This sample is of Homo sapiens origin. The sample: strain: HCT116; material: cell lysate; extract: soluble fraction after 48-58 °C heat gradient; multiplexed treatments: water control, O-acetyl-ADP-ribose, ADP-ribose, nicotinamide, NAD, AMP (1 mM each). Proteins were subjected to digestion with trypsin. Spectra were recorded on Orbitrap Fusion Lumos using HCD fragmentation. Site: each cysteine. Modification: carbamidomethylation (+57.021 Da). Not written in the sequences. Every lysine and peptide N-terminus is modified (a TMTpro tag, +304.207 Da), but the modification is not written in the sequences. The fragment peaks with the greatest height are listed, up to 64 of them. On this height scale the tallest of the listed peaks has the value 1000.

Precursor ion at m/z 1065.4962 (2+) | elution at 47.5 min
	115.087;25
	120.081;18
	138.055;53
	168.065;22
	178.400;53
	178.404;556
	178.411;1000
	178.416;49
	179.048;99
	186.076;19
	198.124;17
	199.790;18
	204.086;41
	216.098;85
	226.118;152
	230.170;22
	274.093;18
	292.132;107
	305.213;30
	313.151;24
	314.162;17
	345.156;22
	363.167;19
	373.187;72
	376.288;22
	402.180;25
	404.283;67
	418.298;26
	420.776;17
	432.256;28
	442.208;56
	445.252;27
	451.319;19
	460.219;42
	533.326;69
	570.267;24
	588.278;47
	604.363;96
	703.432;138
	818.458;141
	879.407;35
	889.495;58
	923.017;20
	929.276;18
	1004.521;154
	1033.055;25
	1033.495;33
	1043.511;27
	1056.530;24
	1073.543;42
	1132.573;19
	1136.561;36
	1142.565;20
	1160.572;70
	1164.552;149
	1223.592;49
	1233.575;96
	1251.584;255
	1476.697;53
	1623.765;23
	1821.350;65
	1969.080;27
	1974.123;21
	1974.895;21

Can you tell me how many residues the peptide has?
Length: 16 residues.

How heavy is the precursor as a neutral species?
M = (m/z − 1.00728) × 2 = 2128.978 Da.

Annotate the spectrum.
120.081 -> Imm-F; 179.048 -> y1; 292.132 -> y2; 305.213 -> whole tag; 313.151 -> int(SPQ); 345.156 -> int(QFS-H2O); 363.167 -> int(QFS); 373.187 -> int(PQF); 376.288 -> a1; 402.180 -> y3-H2O; 404.283 -> b1; 460.219 -> int(SPQF); 533.326 -> b2; 588.278 -> int(PQFSQ); 604.363 -> b3; 703.432 -> b4; 818.458 -> b5; 879.407 -> y7; 889.495 -> b6; 1004.521 -> b7; 1136.561 -> a8; 1164.552 -> b8; 1223.592 -> a9; 1233.575 -> b9-H2O; 1251.584 -> b9; 1476.697 -> b11; 1623.765 -> b12

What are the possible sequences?
VEAVDADCSPQFSQIC
Estimated confidence: very strong

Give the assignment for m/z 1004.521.
You are looking at b7 at m/z 1004.521, which corresponds to the first 7 residues (VEAVDAD), charge 1+.

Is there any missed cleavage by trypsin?
Missed sites: 0.